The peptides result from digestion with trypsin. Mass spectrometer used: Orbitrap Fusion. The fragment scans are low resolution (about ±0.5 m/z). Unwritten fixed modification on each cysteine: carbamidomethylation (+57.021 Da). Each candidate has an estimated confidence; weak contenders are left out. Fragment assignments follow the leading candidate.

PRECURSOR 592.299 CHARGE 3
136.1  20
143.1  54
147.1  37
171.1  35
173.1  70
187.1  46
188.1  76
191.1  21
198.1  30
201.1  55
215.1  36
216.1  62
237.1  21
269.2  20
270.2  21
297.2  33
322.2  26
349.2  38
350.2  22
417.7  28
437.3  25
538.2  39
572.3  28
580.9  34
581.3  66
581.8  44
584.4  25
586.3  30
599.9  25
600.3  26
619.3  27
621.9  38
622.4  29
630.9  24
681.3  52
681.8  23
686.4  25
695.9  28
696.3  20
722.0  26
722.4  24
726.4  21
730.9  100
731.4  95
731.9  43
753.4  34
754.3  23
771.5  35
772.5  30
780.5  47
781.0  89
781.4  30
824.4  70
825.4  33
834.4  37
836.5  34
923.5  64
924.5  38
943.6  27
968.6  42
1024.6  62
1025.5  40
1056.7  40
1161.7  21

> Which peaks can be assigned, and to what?
| m/z | ion |
|---|---|
| 147.1 | y1 |
| 188.1 | a2 |
| 198.1 | b2-H2O |
| 216.1 | b2 |
| 297.2 | b3-H2O |
| 349.2 | y3 |
| 417.7 | b8-H2O(2+) |
| 572.3 | y11-H2O(2+) |
| 581.3 | y11(2+) |
| 630.9 | y12(2+) |
| 686.4 | y13-H2O(2+) |
| 696.3 | y6 |
| 722.0 | y14-H2O(2+) |
| 730.9 | y14(2+) |
| 753.4 | y7 |
| 780.5 | y15(2+) |
| 824.4 | y8 |
| 825.4 | y8 iso1 |
| 923.5 | y9 |
| 924.5 | y9 iso1 |
| 1024.6 | y10 |
| 1025.5 | y10 iso1 |
| 1161.7 | y11 |

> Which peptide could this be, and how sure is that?
NTVAEVHTVAGAFEAMK
Estimated probability: 0.99

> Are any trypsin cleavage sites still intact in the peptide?
Zero missed sites.

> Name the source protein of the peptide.
Uroporphyrinogen III synthase HEM4 (Nmar_0493, A9A1A3), residues 245 to 261.